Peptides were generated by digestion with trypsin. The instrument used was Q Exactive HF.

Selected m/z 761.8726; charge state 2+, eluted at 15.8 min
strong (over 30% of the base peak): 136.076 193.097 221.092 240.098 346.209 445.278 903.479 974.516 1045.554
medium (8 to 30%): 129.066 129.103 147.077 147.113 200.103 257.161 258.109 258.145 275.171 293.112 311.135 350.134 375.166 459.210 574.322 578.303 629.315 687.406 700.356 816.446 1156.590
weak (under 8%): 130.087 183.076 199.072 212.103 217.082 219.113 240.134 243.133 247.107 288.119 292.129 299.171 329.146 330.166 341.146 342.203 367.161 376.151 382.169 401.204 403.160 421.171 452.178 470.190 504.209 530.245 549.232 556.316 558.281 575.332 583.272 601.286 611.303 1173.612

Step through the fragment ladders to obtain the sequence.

The precursor has m/z 761.8726 and charge 2+, which gives a neutral mass of 1521.731 Da.

y ladder as read from the C-terminus, with water plus a proton (19.018) as the base:
y1 147.113: +128.095 = K
y2 275.171: +128.058 = Q
y3 346.209: +71.038 = A
y4 445.278: +99.069 = V
y5 574.322: +129.044 = E
y6 687.406: +113.084 = L/I
y7 816.446: +129.040 = E
y8 903.479: +87.033 = S
y9 974.516: +71.037 = A
y10 1045.554: +71.038 = A
y11 1173.612: +128.058 = Q
Going from the last y ion to the whole peptide (MH+): 349.13 = maybe W + Y; order not shown

With a proton (1.007) as the starting point, the b ladder from the N-terminus reads:
b2 221.092: +220.085 = maybe G + Y; order not shown
b3 350.134: +129.042 = E
b5 549.232: +199.098 = maybe A + Q; order not shown

Combined: (220.085 Da)EQAASELEVAQK. These steps give only the mass of each gap. Leu and Ile weigh the same, so both are written L.

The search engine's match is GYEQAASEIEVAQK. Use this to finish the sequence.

The gap of 220.085 is GY, calculated 220.085.
Total: 1521.731 Da calculated, 1521.731 Da from the precursor.

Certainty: near certain
Annotated peaks:
| m/z | ion |
|---|---|
| 147.113 | y1 |
| 275.171 | y2 |
| 346.209 | y3 |
| 445.278 | y4 |
| 574.322 | y5 |
| 687.406 | y6 |
| 816.446 | y7 |
| 903.479 | y8 |
| 974.516 | y9 |
| 1045.554 | y10 |
| 1173.612 | y11 |
| 221.092 | b2 |
| 350.134 | b3 |
| 549.232 | b5 |
| 129.103 | y1-H2O |
| 130.087 | y1-NH3 |
| 257.161 | y2-H2O |
| 258.145 | y2-NH3 |
| 1156.590 | y11-NH3 |
| 578.303 | y11-H2O²⁺ |
| 193.097 | a2 |
| 199.072 | int SE-H2O |
| 200.103 | int QA |
| 217.082 | int SE |
| 240.098 | int EQ-H2O |
| 243.133 | int EI |
| 258.109 | int EQ |
| 288.119 | int ASE |
| 293.112 | int YE |
| 299.171 | int VAQ |
| 311.135 | int EQA-H2O |
| 329.146 | int EQA |
| 330.166 | int SEI |
| 342.203 | int IEV |
| 401.204 | int ASEI |
| 403.160 | int YEQ-H2O |
| 421.171 | int YEQ |
| 459.210 | int SEIE |
| 136.076 | immonium Y |